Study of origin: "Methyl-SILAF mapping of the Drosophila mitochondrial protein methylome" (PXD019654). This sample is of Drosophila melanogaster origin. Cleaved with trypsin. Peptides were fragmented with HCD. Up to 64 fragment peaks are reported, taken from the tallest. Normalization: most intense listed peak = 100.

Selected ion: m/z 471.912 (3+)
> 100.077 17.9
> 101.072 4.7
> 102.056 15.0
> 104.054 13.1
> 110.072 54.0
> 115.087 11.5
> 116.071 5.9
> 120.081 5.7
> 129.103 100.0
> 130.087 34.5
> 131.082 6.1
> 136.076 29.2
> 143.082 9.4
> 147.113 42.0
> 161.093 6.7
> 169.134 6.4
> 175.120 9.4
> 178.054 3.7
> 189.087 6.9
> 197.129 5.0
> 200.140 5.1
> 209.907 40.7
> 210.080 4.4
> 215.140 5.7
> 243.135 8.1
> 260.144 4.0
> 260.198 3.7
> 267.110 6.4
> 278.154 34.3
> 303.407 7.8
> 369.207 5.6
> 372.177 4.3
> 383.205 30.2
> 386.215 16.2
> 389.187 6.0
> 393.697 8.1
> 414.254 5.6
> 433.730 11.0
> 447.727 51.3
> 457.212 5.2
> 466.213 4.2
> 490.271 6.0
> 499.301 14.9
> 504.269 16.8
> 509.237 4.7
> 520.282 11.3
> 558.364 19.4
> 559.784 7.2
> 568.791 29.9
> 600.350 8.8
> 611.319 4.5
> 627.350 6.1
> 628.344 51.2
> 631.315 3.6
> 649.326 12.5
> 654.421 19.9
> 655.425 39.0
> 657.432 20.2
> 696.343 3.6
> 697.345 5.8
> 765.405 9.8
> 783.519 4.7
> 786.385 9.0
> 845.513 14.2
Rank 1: RQTIEHEIEMK
Probability: 0.99
PTMs: none | Explained intensity: 64% | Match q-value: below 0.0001 | Organism: Drosophila melanogaster | Neutral mass: 1412.714 Da | Residues whose order the peaks leave open: R1-T3
Interpreted peaks: 129.103 y1-H2O; 110.072 H immonium; 447.727 b7^2; 628.344 b5; 147.113 y1; 130.087 y1-NH3; 278.154 y2; 383.205 b6^2; 568.791 b9^2; 504.269 b8^2; 386.215 b3; 102.056 E immonium; 499.301 b4; 104.054 M immonium; 649.326 y5; 520.282 y4; 765.405 b6; 786.385 y6; 600.350 a5; 243.135 internal IE; 393.697 y6^2; 559.784 b9-H2O^2; 267.110 internal EH; 389.187 y3-H2O; 215.140 internal TI; 197.129 internal TI-H2O; 509.237 internal IEHE; 101.072 Q immonium; 611.319 b5-NH3; 372.177 internal EIE; 260.144 y2-H2O; 631.315 y5-H2O